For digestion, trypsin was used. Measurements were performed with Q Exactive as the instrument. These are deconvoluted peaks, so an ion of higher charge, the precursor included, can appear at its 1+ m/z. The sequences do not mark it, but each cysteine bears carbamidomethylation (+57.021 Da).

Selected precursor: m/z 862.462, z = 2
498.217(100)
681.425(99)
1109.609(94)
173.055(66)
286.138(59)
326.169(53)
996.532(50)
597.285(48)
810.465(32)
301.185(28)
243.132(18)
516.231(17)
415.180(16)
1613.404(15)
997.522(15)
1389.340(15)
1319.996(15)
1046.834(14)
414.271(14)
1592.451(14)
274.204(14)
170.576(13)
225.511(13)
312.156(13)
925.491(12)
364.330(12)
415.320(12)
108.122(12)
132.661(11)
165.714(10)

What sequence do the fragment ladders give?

Precursor: m/z 862.462; charge: 2+; neutral mass: 1722.909 Da.

y series, read from the C-terminus, starting from water plus a proton (19.018):
y(n) 301.185: +282.167 = residues not identified by this step
y(n) 414.271: +113.086 = L/I
y(n) 681.425: +267.154 = residues not identified by this step
y(n) 810.465: +129.040 = E
y(n) 925.491: +115.026 = D
y(n) 996.532: +71.041 = A
y(n) 1109.609: +113.077 = L/I
Remainder from the last y ion to MH+: 614.31 = residues not identified by this step

b ions: N-terminus first, starting mass one proton (1.007):
b(n) 173.055: +172.048 = a mass that would fit D + G
b(n) 286.138: +113.083 = L/I
b(n) 415.180: +129.042 = E
b(n) 516.231: +101.051 = T

Across the two ladders, b 516.231 to the complement of y 1109.609: 99.08 = V

The steps fix [172.048]LETVLADE[267.154]L[282.167], where a mass stands for residues that they leave open. Read L as L or I.

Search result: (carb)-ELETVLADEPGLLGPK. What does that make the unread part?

172.048 = (carb)-E (calculated 172.048)
267.154 = PGL (calculated 267.158)
282.167 = GPK (calculated 282.169)
Whole peptide: calculated 1722.904 Da, measured 1722.909.

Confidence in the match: fairly confident
Fragment assignments: 173.055 (b1), 243.132 (int(LE)), 286.138 (b2), 301.185 (y3), 414.271 (y4), 415.180 (b3), 498.217 (b4-18), 516.231 (b4), 597.285 (b5-18), 681.425 (y7), 810.465 (y8), 925.491 (y9), 996.532 (y10), 1109.609 (y11)